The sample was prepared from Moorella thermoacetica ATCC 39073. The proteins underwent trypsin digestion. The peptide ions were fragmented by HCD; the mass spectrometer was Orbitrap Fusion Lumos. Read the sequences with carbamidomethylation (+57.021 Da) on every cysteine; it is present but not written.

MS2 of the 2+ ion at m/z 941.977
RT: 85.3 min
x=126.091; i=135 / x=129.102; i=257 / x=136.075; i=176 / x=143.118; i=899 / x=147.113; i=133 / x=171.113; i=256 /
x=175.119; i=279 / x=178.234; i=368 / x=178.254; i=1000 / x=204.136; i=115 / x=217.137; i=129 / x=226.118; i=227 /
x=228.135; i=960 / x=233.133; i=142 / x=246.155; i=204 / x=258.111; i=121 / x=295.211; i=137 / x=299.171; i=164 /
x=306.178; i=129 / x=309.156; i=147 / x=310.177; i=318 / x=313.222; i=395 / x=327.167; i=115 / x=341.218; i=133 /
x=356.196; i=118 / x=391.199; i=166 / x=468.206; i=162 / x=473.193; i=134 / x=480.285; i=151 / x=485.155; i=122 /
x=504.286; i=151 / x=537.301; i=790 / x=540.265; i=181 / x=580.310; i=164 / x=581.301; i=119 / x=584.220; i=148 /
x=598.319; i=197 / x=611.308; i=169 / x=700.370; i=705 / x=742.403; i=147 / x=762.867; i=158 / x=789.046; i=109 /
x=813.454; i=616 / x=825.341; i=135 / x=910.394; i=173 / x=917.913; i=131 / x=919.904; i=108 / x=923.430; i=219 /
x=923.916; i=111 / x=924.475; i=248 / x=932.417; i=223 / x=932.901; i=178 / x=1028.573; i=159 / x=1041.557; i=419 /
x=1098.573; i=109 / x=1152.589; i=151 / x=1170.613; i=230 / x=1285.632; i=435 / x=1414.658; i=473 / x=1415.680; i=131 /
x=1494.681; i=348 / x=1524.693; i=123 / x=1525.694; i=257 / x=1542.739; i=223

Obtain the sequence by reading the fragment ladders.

A precursor at m/z 941.977 with charge 2+ means a neutral mass of 1881.939 Da.

Series: y; read from: C-terminus; start: water plus a proton (19.018):
y1 147.113: +128.095 = K
y2 310.177: +163.064 = Y
y 480.285: +170.108 = tentatively A + V, or G + L/I, order unknown
y 537.301: +57.016 = G
y 700.370: +163.069 = Y
y 813.454: +113.084 = L/I
y 1041.557: +228.103 = tentatively D + L/I, or E + V, or M + P, or N + N, order unknown
y 1170.613: +129.056 = E
y 1285.632: +115.019 = D
y 1414.658: +129.026 = E
Mass difference, last y ion to MH+: 468.29 = an unresolved gap

b series, read from the N-terminus, beginning at a proton (1.007):
b2 171.113: +170.106 = tentatively A + V, or G + L/I, order unknown
b3 228.135: +57.022 = G
b4 341.218: +113.083 = L/I
b6 598.319: +257.101 = tentatively A + W, or C(+57.02) + P, or E + Q, order unknown

Given the precursor mass, the b ion at 341.218 and the y ion at 1414.658 break bonds that are 128.08 apart: Q

Partial sequence: [gap 170.106]GLQEDE[gap 228.103]LYG[gap 170.108]YK. Each L may be isoleucine.

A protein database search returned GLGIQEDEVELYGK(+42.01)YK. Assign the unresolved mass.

GL accounts for the 170.106 gap (calc. 170.106).
VE accounts for the 228.103 gap (calc. 228.111).
K(+42.01) accounts for the 170.108 gap (calc. 170.106).
Peptide mass: 1881.936 Da (calculated).

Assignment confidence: 90%
What each peak is:
228.135  b3
143.118  a2
537.301  y4
700.370  y5
813.454  y6
1414.658  y11
1285.632  y10
1041.557  y8
313.222  a4
310.177  y2
129.102  y1-H2O
1525.694  y12-NH3
171.113  b2
924.475  y7-H2O
1170.613  y9
1542.739  y12
598.319  b6
136.075  immonium Y
391.199  YGK(+42.01) internal
299.171  GIQ internal
580.310  b6-H2O
762.867  y12-H2O^2
480.285  y3
504.286  LYGK(+42.01) internal
1152.589  y9-H2O
126.091  immonium K(ac)-NH3
147.113  y1
341.218  b4
258.111  QE internal
581.301  b6-NH3